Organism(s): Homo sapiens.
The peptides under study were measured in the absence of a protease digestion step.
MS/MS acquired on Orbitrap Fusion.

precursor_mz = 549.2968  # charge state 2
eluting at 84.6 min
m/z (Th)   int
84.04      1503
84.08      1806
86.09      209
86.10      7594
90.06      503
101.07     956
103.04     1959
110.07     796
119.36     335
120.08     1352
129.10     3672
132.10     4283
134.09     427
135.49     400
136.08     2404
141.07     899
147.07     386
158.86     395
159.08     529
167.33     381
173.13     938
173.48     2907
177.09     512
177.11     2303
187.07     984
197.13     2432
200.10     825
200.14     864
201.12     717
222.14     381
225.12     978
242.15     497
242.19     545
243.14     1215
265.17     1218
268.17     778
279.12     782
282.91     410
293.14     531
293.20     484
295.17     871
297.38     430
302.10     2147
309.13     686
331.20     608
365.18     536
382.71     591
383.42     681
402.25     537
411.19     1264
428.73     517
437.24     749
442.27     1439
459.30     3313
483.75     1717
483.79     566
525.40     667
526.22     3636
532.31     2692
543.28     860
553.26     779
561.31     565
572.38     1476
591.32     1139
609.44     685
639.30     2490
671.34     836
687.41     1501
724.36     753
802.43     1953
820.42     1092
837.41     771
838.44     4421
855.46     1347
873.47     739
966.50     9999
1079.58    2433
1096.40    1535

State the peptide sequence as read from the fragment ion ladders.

The precursor's neutral mass is 1096.579 Da, given m/z 549.2968 and charge 2+.

y ladder (C-terminus first), start = water + proton (19.018):
y1 132.10: +113.08 = L/I
y3 331.20: +199.10 = maybe A + Q; order not shown
y4 459.30: +128.10 = K
y5 572.38: +113.08 = L/I
y6 687.41: +115.03 = D
y7 802.43: +115.02 = D
y8 873.47: +71.04 = A
Last y ion to whole peptide (MH+): 224.12 = a gap that this step does not resolve

Reading the b ions from the N-terminus, with a proton (1.007) as the start:
b 225.12: +224.11 = a gap that this step does not resolve
b 411.19: +186.07 = maybe W, or A + D, or E + G; order not shown
b 526.22: +115.03 = D
b 639.30: +113.08 = L/I
b 838.44: +199.14 = maybe A + K; order not shown
b 966.50: +128.06 = Q
The gap from the last b ion to the whole peptide (MH+, less water) is 113.08, which corresponds to L/I

Across the two ladders, b 838.44 to the complement of y 331.20: 71.05 = A

Putting the steps together: <224.11>ADDLKAQL. This is not a full sequence. Each L may be isoleucine.

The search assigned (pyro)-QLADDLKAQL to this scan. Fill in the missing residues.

224.11 Da is (pyro)-QL, whose residues add up to 224.116.
The peptide's calculated mass is 1096.576 Da.

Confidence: 0.99
Peaks accounted for: a1 at 84.04, imm(K-NH3) at 84.08, imm(L/I) at 86.10, imm(Q) at 101.07, y1 at 132.10, int(AD-CO) at 159.08, int(AD) at 187.07, a2 at 197.13, int(AQ) at 200.10, int(KA) at 200.14, b2 at 225.12, y2-H2O at 242.15, int(LK) at 242.19, y2-NH3 at 243.14, a3 at 268.17, int(ADD) at 302.10, y3 at 331.20, b4 at 411.19, y8-NH3 2+ at 428.73, y8 2+ at 437.24, y4-NH3 at 442.27, y4 at 459.30, b9 2+ at 483.75, b5 at 526.22, y5 at 572.38, b6 at 639.30, y6 at 687.41, y7 at 802.43, b8-H2O at 820.42, b8 at 838.44, y8-H2O at 855.46, y8 at 873.47, b9 at 966.50